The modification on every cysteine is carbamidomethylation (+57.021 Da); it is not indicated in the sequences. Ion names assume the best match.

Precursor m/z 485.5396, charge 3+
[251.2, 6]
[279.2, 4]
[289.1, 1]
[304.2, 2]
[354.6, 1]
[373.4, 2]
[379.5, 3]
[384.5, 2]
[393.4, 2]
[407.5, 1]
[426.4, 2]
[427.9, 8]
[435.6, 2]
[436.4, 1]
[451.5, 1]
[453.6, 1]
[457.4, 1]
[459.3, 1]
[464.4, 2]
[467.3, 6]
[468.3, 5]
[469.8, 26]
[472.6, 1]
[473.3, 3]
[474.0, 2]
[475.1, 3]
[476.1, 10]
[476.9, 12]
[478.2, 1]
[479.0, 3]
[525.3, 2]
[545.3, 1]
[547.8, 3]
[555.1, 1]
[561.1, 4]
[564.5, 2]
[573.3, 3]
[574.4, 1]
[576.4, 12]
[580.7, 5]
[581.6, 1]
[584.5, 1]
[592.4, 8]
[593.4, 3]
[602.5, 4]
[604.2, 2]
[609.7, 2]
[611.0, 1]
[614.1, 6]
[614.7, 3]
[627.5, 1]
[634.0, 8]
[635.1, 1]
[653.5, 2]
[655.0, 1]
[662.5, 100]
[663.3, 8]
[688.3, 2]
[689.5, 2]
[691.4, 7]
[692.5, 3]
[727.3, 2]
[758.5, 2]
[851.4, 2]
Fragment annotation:
525.3,y5+
426.4,y7++ +YY
576.4,y9++ +YH
634.0,y10++ +D
662.5,y11++ +G
467.3,b4+
Best hit: MGDYHYYGYGTK (confidence 0.99)
Modified residues: none; Calculated monoisotopic mass: 1453.5973 Da; Mass error: -0.2 ppm; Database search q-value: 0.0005; Residues whose order the peaks leave open: G8-K12

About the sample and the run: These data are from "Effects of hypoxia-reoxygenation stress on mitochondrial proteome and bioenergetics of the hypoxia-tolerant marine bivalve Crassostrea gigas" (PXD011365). Source organism: Magallana gigas. Conditions of this sample: material: gill mitochondria; extract: phosphoprotein-enriched mitochondrial proteins. The peptides come from proteins digested with trypsin. The fragment scans are low resolution (about ±0.5 m/z).